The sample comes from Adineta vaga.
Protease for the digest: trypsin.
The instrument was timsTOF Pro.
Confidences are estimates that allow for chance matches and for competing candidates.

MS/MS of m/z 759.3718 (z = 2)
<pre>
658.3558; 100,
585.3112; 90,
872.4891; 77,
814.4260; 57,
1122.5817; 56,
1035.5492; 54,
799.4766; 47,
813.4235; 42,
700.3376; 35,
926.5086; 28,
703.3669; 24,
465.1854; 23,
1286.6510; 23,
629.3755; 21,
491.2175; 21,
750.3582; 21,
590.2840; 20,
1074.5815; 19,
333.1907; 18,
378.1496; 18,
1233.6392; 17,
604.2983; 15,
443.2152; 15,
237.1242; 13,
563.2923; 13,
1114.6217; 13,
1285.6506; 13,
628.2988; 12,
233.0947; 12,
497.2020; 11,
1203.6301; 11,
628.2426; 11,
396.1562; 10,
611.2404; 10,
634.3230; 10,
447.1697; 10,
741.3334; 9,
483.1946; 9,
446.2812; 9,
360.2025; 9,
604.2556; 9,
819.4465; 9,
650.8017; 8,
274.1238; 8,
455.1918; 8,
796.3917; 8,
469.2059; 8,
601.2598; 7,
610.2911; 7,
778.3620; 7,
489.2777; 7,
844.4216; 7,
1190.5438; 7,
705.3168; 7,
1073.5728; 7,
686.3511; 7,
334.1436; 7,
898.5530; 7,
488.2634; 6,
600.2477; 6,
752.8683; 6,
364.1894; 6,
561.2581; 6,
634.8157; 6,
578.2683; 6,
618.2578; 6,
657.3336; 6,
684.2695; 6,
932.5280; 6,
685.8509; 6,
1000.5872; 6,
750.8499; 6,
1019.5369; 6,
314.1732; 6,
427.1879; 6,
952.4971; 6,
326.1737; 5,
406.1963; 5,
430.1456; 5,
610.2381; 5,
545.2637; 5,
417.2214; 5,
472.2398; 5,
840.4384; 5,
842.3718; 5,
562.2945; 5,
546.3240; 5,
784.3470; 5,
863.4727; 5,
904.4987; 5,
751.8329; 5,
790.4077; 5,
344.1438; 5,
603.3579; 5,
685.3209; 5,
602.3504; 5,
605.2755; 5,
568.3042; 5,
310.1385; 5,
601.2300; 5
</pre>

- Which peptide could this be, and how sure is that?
  MTYSYLTPDLWK
Conf.: 99%

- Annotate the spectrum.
  b2 = 233.0947, internal PDL = 326.1737, y2 = 333.1907, internal SYL = 364.1894, b3-H2O = 378.1496, b3 = 396.1562, y3 = 446.2812, b4-H2O = 465.1854, b4 = 483.1946, b5-H2O = 628.2426, y10-H2O^2+ = 634.3230, y10-NH3^2+ = 634.8157, y5 = 658.3558, b6-H2O = 741.3334, precursor-H2O^2+ = 750.3582, precursor-NH3^2+ = 750.8499, b7-H2O = 842.3718, y7 = 872.4891, y8 = 1035.5492, y9 = 1122.5817, y10 = 1285.6506

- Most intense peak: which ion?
  m/z 658.3558 is labelled y5, which refers to the last 5 residues (PDLWK), charge 1+.